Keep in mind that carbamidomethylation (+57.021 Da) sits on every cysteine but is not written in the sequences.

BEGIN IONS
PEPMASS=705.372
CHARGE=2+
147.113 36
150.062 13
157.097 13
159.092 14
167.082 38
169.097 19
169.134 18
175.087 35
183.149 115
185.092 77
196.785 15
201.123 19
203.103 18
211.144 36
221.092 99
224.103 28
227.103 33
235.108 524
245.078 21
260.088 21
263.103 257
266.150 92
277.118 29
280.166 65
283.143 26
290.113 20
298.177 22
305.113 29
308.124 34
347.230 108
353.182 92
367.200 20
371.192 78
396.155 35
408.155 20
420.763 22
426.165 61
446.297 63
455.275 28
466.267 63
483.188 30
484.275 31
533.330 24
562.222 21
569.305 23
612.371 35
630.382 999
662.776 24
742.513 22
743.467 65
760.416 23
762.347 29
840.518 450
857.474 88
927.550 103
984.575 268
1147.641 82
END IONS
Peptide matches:
* DFYGSPIPSVSLK - almost certain
Molecular formula: C66H100N14O20 | Explained intensity: 82% | Cleavages seen: 10 of 12 | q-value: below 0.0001 | Organism: Mus musculus | Order not shown by the fragments: D1-F2, S11-L12
Ions assigned:
- y6, 630.38
- a2, 235.11
- y8, 840.52
- y10, 984.58
- b2, 263.10
- internal PI-CO, 183.15
- y3, 347.23
- y9, 927.55
- internal YG, 221.09
- y11, 1147.64
- internal PSVS, 371.19
- internal SP, 185.09
- y7, 743.47
- internal SPI-H2O, 280.17
- y4, 446.30
- b3, 426.17
- internal SP-H2O, 167.08
- y1, 147.11
- internal PI, 211.14
- y6-H2O, 612.37
- internal YGS, 308.12
- y10-NH3^2, 484.28
- b4, 483.19
- b7-H2O, 762.35
- y9-H2O^2, 455.28
- y5, 533.33
- internal SPI, 298.18
- y8^2, 420.76
- b3-H2O, 408.16
- internal YGS-H2O, 290.11
- internal SL, 201.12
- internal SP-CO, 157.10

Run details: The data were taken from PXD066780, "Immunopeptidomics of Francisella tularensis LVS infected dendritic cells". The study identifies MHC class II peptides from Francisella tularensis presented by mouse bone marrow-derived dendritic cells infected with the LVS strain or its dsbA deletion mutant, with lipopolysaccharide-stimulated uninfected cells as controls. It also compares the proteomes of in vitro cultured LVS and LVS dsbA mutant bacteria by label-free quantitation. Was there a digestion step? No, the peptides were measured without protease treatment. Run on Q Exactive.